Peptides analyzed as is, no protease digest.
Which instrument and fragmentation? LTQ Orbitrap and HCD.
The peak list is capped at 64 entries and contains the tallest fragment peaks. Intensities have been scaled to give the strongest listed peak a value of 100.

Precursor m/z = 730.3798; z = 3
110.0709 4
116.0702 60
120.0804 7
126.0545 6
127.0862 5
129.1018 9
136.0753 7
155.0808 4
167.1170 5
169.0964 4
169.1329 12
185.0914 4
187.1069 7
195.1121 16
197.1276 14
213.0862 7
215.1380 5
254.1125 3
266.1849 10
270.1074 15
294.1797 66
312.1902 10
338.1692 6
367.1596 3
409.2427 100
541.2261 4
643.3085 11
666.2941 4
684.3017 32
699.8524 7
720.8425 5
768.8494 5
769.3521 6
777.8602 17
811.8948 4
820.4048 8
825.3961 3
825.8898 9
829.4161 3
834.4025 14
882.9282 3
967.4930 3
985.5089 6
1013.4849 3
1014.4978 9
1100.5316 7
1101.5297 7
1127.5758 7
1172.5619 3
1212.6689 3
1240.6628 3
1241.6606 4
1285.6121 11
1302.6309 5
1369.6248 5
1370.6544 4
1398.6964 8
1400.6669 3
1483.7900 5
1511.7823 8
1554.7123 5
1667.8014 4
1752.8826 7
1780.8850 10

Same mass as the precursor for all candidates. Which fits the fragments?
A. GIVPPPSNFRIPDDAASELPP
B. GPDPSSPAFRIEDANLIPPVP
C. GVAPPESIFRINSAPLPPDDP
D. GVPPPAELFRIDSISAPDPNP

Choice B (GPDPSSPAFRIEDANLIPPVP). Matching b and y ions: 1 for A, 15 for B, 1 for C and 1 for D.

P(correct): 99%
Explained peaks:
409.2427  y(4)
294.1797  y(3)-H2O
116.0702  y(1)
777.8602  b(15)++
195.1121  PP internal
270.1074  b(3)
197.1276  y(2)-H2O
834.4025  b(16)++
1780.8850  b(17)
312.1902  y(3)
825.8898  b(16)-NH3++
1752.8826  a(17)
213.0862  PD internal
120.0804  F immonium
769.3521  b(15)-NH3++
1554.7123  b(15)
167.1170  PP-CO internal
720.8425  b(14)++
127.0862  a(2)
768.8494  b(15)-H2O++
1369.6248  b(13)
215.1380  y(2)
1667.8014  b(16)
185.0914  PS internal
541.2261  b(6)
155.0808  b(2)
169.0964  PA internal
367.1596  b(4)
825.3961  b(16)-H2O++